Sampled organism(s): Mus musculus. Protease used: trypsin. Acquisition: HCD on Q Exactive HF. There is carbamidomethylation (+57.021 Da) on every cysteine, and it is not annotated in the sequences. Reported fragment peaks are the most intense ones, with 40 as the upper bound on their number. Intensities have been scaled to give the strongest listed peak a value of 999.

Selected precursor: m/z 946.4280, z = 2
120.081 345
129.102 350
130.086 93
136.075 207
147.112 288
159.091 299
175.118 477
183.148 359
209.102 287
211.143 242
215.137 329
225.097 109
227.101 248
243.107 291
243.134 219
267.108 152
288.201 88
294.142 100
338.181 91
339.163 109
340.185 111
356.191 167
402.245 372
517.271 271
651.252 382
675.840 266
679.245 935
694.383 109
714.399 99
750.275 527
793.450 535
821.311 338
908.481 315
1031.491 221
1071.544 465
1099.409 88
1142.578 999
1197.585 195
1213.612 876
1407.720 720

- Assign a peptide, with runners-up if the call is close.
  [Gln->pyro-Glu]-QDWEHAAYDVSFATIR
Match confidence: almost certain, 99%

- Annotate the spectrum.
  {"120.081": "immonium F", "136.075": "immonium Y", "159.091": "immonium W", "175.118": "y1", "209.102": "int HA", "215.137": "int TI", "267.108": "int EH", "288.201": "y2", "651.252": "a5", "675.840": "y12++", "679.245": "b5", "694.383": "y6", "750.275": "b6", "793.450": "y7", "821.311": "b7", "908.481": "y8", "1071.544": "y9", "1099.409": "b9", "1142.578": "y10", "1213.612": "y11"}

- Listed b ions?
  b5, b6, b7 and b9.

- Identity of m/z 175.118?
  m/z 175.118 = y1; the last residue (R), charge 1+.

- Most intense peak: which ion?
  m/z: 1142.578 | Ion: y10 | Description: the last 10 residues (AYDVSFATIR), charge 1+

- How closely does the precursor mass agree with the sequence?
  Calculated m/z: 946.4341; error: -6.5 ppm.